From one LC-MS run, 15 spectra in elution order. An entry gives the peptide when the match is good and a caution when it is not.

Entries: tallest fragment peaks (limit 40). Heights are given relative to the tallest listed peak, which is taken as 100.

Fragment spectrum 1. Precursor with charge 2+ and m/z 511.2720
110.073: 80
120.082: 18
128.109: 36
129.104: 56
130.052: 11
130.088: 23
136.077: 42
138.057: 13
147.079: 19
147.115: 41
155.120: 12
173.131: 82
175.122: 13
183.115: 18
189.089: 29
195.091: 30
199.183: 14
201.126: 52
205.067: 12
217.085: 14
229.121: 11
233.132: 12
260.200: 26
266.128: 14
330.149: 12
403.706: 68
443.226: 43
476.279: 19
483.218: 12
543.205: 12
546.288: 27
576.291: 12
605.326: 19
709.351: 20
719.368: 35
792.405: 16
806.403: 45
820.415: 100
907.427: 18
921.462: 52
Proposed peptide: VTTNESEIK isolated at M+1
Probability correct: 99%
Elemental formula: C42H73N11O18 | Cleavages seen: 7 of 8
Interpreted peaks:
  129.104 y1-H2O
  130.088 y1-NH3
  147.115 y1
  173.131 a2
  183.115 b2-H2O
  201.126 b2
  260.200 y2
  476.279 y4
  605.326 y5
  719.368 y6
  820.415 y7
  921.462 y8

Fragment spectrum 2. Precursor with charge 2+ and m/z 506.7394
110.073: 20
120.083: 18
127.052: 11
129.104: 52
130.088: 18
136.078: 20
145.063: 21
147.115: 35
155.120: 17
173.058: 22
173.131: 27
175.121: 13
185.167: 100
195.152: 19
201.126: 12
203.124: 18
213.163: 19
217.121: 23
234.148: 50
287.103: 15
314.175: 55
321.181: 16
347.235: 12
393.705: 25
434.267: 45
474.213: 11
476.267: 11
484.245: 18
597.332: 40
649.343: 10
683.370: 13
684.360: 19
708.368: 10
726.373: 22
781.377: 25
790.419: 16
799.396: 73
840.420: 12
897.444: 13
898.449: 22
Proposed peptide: N[+0.9840]GNEYSLSK
Probability correct: 99%
Elemental formula: C42H65N11O18 | Precursor mass error: +13.2 ppm | Cleavages seen: 8 of 8
Interpreted peaks:
  129.104 y1-H2O
  130.088 y1-NH3
  136.078 Imm-Y
  145.063 a2
  147.115 y1
  173.058 b2
  217.121 y2-NH3
  234.148 y2
  287.103 b3
  347.235 y3
  434.267 y4
  597.332 y5
  708.368 y6-H2O
  726.373 y6
  840.420 y7
  897.444 y8

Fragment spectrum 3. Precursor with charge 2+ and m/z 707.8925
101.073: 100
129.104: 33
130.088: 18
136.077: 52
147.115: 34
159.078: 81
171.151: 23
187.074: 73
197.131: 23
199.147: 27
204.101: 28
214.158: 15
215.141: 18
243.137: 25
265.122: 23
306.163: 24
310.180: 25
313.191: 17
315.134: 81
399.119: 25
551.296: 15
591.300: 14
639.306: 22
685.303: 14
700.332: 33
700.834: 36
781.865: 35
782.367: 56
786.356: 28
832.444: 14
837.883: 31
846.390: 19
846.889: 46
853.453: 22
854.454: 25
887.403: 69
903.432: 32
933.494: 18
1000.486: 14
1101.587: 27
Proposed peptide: VVNPATGAIMQQGK isolated at M+1
Probability correct: 90%
Elemental formula: C60H104N18O19S | Cleavages seen: 6 of 13 | Protein's organism: Leuconostoc gelidum
Interpreted peaks:
  101.073 Imm-Q
  129.104 y1-H2O
  130.088 y1-NH3
  147.115 y1
  171.151 a2
  199.147 b2
  313.191 b3
  551.296 y11^2
  591.300 y5
  832.444 y8
  933.494 y9
  1101.587 y11

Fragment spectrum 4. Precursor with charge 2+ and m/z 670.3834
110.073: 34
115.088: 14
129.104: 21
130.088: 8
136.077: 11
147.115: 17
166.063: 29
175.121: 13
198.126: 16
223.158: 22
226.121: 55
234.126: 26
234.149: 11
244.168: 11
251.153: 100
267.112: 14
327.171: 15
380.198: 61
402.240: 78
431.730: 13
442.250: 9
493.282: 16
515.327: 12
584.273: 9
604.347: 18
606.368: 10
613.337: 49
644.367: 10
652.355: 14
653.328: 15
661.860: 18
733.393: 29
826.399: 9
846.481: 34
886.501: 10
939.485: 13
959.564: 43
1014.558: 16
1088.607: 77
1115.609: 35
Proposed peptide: LHELLETVQTR isolated at M+1
Probability correct: 99%
Elemental formula: C58H99N17O19 | Cleavages seen: 7 of 10 | Protein's organism: Leuconostoc gelidum
Interpreted peaks:
  110.073 Imm-H
  175.121 y1
  223.158 a2
  251.153 b2
  267.112 internal-HE
  380.198 b3
  493.282 b4
  604.347 y5
  606.368 b5
  613.337 y10^2
  733.393 y6
  846.481 y7
  959.564 y8
  1088.607 y9

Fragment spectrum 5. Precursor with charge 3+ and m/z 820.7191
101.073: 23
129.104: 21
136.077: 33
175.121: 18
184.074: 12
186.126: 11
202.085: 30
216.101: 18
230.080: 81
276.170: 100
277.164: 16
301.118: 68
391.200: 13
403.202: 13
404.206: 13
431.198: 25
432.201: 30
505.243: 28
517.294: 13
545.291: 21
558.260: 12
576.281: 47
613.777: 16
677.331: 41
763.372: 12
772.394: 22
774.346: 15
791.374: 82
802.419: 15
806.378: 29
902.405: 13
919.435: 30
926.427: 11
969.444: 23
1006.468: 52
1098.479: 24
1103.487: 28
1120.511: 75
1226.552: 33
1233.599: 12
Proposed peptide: NDAYDKVYEQINSQNTANDTR isolated at M+1
Probability correct: 99%
Elemental formula: C101H155N31O41 | Cleavages seen: 16 of 20 | Protein's organism: Leuconostoc gelidum
Interpreted peaks:
  101.073 Imm-Q
  136.077 Imm-Y
  175.121 y1
  202.085 a2
  216.101 internal-SQ
  230.080 b2
  276.170 y2
  301.118 b3
  391.200 y3
  505.243 y4
  576.281 y5
  613.777 b10^2
  677.331 y6
  774.346 y7-NH3
  791.374 y7
  806.378 b7
  902.405 y8-NH3
  919.435 y8
  969.444 b8
  1006.468 y9
  1098.479 b9
  1103.487 y10-NH3
  1120.511 y10
  1226.552 b10
  1233.599 y11

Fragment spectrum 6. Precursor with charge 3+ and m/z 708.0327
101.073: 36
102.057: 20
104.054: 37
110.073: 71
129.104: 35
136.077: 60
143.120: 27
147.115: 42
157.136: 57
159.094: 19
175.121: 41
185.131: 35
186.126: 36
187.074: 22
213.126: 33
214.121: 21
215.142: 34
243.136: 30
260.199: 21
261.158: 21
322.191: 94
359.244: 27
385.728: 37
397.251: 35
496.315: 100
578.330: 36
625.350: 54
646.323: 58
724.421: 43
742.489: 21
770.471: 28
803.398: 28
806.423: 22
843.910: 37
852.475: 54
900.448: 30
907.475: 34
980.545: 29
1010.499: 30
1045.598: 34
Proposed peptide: IAHINASSSEMQQVEHALR isolated at M+1
Probability correct: 99%
Elemental formula: C88H145N29O30S | Cleavages seen: 10 of 18 | Protein's organism: Leuconostoc gelidum
Interpreted peaks:
  101.073 Imm-Q
  102.057 Imm-E
  104.054 Imm-M
  110.073 Imm-H
  157.136 a2
  175.121 y1
  185.131 b2
  322.191 b3
  359.244 y3
  625.350 y5
  646.323 y17^3
  724.421 y6
  843.910 y15^2
  852.475 y7
  900.448 y16^2
  980.545 y8
  1010.499 b10

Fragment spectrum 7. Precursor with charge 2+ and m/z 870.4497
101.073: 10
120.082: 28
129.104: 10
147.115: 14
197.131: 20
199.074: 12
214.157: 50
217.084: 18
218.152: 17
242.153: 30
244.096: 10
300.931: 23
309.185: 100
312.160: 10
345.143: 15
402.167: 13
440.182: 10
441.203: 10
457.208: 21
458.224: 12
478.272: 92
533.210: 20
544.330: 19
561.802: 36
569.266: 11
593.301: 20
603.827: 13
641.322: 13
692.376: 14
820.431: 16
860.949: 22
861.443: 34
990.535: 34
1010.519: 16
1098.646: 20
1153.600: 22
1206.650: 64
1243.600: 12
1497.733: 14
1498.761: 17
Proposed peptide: QLSEQYGLQVDPYAK isolated at M+1
Probability correct: 99%
Elemental formula: C78H119N19O26 | Cleavages seen: 10 of 14
Interpreted peaks:
  101.073 a1
  129.104 y1-H2O
  147.115 y1
  199.074 internal-SE-H2O
  214.157 a2
  217.084 internal-SE
  218.152 y2
  242.153 b2
  312.160 b3-NH3
  345.143 internal-SEQ
  441.203 b4-NH3
  458.224 b4
  478.272 y4
  569.266 b5-NH3
  593.301 y5
  692.376 y6
  820.431 y7
  860.949 parent-H2O^2
  861.443 parent-NH3^2
  990.535 y9
  1153.600 y10
  1243.600 b11-H2O
  1497.733 y13

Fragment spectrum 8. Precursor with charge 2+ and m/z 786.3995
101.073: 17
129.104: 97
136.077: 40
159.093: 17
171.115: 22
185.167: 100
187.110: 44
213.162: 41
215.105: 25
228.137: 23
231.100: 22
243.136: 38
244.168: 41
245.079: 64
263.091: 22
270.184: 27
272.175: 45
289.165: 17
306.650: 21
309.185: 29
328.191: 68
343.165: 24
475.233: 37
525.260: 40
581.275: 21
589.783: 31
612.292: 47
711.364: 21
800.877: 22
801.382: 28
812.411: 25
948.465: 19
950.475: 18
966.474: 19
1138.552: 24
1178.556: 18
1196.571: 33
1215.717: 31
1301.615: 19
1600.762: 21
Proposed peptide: GLVYSTDDTAYIPR isolated at M+1
Probability correct: 75%
Lower-ranked matches: something else [25%]
Interpreted peaks:
  136.077 Imm-Y
  171.115 b2
  270.184 b3
  272.175 y2
  950.475 y8
  1138.552 y10
  1301.615 y11

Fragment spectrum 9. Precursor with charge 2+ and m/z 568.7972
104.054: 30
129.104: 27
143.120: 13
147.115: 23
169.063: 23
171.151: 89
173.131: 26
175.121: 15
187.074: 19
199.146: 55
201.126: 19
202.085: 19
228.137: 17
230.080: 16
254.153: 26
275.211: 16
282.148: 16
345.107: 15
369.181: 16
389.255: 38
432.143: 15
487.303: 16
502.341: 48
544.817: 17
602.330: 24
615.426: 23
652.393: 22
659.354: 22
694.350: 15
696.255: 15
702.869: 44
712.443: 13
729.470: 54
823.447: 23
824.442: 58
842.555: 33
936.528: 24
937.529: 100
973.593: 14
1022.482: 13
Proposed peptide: no confident match

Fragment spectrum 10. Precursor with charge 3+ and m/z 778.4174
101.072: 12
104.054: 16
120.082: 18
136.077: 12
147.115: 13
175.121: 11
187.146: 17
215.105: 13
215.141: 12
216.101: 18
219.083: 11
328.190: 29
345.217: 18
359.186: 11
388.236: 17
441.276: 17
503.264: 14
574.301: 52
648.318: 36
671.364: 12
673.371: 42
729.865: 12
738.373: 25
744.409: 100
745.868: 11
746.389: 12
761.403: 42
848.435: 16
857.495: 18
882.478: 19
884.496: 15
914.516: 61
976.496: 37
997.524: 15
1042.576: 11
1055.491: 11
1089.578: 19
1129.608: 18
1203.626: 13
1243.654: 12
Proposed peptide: RYDNVLSQLNSQGIAVADNVR isolated at M+1
Probability correct: 99%
Elemental formula: C98H162N32O34 | Cleavages seen: 15 of 20
Interpreted peaks:
  101.072 Imm-Q
  136.077 Imm-Y
  175.121 y1
  216.101 internal-SQ
  388.236 y3
  503.264 y4
  574.301 y5
  648.318 b5
  673.371 y6
  729.865 b13-NH3^2
  738.373 b13^2
  744.409 y7
  761.403 b6
  848.435 b7
  857.495 y8
  914.516 y9
  976.496 b8
  1042.576 y10
  1089.578 b9
  1129.608 y11
  1203.626 b10
  1243.654 y12

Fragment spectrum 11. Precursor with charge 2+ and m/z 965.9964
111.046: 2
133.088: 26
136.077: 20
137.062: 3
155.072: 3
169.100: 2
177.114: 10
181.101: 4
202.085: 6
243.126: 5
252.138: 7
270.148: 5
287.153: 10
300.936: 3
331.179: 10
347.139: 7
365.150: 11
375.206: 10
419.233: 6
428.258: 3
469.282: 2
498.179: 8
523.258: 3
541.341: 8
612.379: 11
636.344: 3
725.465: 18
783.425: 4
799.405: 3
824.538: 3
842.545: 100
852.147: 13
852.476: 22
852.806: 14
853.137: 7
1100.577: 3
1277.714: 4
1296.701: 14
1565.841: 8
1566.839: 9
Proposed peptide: NSYPTAPVSTLYLFNDK isolated at M+1
Probability correct: 90%
Elemental formula: C89H132N20O28 | Cleavages seen: 7 of 16
Interpreted peaks:
  136.077 Imm-Y
  202.085 b2
  347.139 b3-H2O
  365.150 b3
  523.258 y4
  636.344 y5
  783.425 y14^2
  799.405 y6
  1100.577 y9
  1296.701 y11
  1565.841 y14
  1566.839 y14 13C

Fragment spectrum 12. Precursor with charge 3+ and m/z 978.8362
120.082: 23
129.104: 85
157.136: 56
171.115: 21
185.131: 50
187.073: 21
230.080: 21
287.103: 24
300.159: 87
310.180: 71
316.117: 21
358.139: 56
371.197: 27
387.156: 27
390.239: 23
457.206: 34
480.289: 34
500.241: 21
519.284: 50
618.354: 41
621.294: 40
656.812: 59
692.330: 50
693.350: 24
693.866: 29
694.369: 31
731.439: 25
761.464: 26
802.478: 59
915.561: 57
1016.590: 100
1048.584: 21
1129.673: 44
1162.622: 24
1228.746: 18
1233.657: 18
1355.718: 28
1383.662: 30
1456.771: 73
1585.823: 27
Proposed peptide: AVLEMVHQSMDAAVAFANGETPAIAVKY isolated at M+1
Probability correct: 90%
Elemental formula: C130H205N33O40S2 | Cleavages seen: 10 of 27
Interpreted peaks:
  120.082 Imm-F
  171.115 b2
  310.180 y2
  480.289 y4
  621.294 b11^2
  656.812 b12^2
  692.330 b13^2
  761.464 y7
  1048.584 y10
  1162.622 y11
  1233.657 y12
  1383.662 b13

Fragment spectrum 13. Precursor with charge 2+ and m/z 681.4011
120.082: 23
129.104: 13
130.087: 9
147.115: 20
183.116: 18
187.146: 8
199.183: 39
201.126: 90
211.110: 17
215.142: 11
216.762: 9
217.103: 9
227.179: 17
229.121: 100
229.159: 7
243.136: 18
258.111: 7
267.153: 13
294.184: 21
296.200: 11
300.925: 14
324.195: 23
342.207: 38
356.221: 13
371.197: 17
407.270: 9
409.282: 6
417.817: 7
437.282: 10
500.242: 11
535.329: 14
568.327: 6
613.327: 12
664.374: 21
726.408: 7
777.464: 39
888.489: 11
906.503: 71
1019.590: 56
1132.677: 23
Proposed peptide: EVIIELEQIFK isolated at M+1
Probability correct: 99%
Elemental formula: C64H105N13O19 | Cleavages seen: 9 of 10 | Protein's organism: Leuconostoc gelidum
Interpreted peaks:
  120.082 Imm-F
  129.104 y1-H2O
  130.087 y1-NH3
  147.115 y1
  199.183 internal-II-CO
  201.126 a2
  211.110 b2-H2O
  215.142 internal-IE-CO
  227.179 internal-II
  229.121 b2
  243.136 internal-IE
  258.111 internal-EQ
  294.184 y2
  324.195 b3-H2O
  342.207 b3
  356.221 internal-IIE
  371.197 internal-LEQ
  407.270 y3
  437.282 b4-H2O
  500.242 internal-ELEQ
  535.329 y4
  664.374 y5
  777.464 y6
  888.489 y7-H2O
  906.503 y7
  1019.590 y8
  1132.677 y9

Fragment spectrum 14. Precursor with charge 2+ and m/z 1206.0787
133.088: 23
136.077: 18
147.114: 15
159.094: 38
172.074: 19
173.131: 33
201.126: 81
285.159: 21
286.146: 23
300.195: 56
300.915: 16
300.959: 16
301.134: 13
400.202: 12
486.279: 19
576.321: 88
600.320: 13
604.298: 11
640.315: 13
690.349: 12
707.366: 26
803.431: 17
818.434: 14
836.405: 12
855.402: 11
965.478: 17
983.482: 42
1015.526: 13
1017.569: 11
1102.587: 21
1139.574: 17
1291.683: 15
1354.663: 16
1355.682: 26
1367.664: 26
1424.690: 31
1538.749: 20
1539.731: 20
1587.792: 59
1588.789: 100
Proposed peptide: GLDYYNDTIFEIM[+15.9949]TLDDNLK isolated at M+2
Probability correct: 55%
Lower-ranked matches: GLDYYNDTIFEIM[+15.9949]TIDDNLK isolated at M+2 [25%]; something else [20%]
The I/L forms fit the peaks equally well.
Interpreted peaks, taking the likeliest candidate:
  136.077 Imm-Y
  147.114 y1
  286.146 b3
  604.298 y5
  818.434 y7
  965.478 y8
  1354.663 y11

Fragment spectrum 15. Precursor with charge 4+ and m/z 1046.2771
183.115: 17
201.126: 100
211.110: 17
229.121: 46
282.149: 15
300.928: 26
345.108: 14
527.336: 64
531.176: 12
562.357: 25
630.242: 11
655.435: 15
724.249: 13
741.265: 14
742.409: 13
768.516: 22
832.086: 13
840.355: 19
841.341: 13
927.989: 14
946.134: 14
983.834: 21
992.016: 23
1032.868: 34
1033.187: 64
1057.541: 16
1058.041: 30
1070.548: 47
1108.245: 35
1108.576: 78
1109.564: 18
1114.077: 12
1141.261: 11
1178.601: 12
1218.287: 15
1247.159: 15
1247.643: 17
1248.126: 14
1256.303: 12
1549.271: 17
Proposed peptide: EVADNDDVILFIDEVHEIMGAGNAEGGMDAGNILKPALAR isolated at M+2
Probability correct: 85%
Lower-ranked matches: EVADN[+0.9840]DDVILFIDEVHEIMGAGNAEGGMDAGNILKPALAR isolated at M+1 [5%]
A deamidated peptide is hard to tell from a heavier isotope of the unmodified one.
Elemental formula: C179H287N49O62S2 | Cleavages seen: 17 of 39
Interpreted peaks, taking the likeliest candidate:
  201.126 a2
  211.110 b2-H2O
  229.121 b2
  282.149 b3-H2O
  345.108 internal-DND
  527.336 y5
  562.357 y11^2
  655.435 y6
  741.265 b7-H2O
  742.409 y15^2
  768.516 y7
  840.355 b8-H2O
  841.341 b8-NH3
  927.989 y19^2
  946.134 y28^3
  983.834 y29^3
  992.016 y21^2
  1032.868 y30^3
  1057.541 y22^2
  1058.041 y22^2 13C
  1070.548 y31^3
  1108.245 y32^3
  1108.576 y32^3 13C
  1114.077 y23^2
  1141.261 y33^3
  1178.601 y24^2

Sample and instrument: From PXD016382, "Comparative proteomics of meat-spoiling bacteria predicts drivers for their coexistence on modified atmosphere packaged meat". Conditions of this sample: material: bacterial cells; medium: meat simulation medium; time: exponential growth phase. The sample was digested using trypsin. Acquisition details: instrument Q Exactive HF-X, fragmentation HCD.